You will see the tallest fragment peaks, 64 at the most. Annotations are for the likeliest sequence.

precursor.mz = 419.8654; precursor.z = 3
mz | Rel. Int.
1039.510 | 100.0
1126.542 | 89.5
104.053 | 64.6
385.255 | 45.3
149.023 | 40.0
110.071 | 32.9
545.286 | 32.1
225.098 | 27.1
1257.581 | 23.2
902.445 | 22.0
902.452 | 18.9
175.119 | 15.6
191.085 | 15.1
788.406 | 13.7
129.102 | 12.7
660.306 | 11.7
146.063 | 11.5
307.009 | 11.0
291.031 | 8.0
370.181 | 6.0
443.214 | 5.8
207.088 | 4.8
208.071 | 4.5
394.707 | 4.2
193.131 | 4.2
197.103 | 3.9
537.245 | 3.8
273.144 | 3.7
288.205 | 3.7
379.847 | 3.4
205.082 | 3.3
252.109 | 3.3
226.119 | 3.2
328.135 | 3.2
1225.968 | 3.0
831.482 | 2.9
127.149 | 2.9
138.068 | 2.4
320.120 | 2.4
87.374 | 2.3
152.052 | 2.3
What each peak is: y1 at 175.119 | y2 at 288.205 | y3 at 385.255 | y3^2 at 193.131 | y4 at 545.286 | y4^2 at 273.144 | y5 at 660.306 | y6 at 788.406 | y6^2 at 394.707 | y7 at 902.452 | y8 at 1039.510 | y9 at 1126.542 | y7-NH3^2 at 443.214 | a2 at 191.085 | prec at 1257.581 | internal-SH-CO at 197.103 | internal-SH-H2O at 207.088 | internal-SH at 225.098 | internal-HN at 252.109 | imm M at 104.053 | imm H at 110.071
Call: MSHNKDC[Carbamidomethyl]PIR
Confidence: almost certain, 99%
PTMs: carbamidomethylation on C7
Molecular formula: C50H84N18O16S2
Calculated mass: 1256.5754 Da
Precursor error: -0.8 ppm
Matched intensity: 78%
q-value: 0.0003
Order not shown by the fragments: none

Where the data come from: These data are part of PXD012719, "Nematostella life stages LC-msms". Organism: Nematostella vectensis. The digestion used trypsin. Instrument = Q Exactive. Processing: isotope clusters collapsed and converted to charge 1; other peaks left as measured.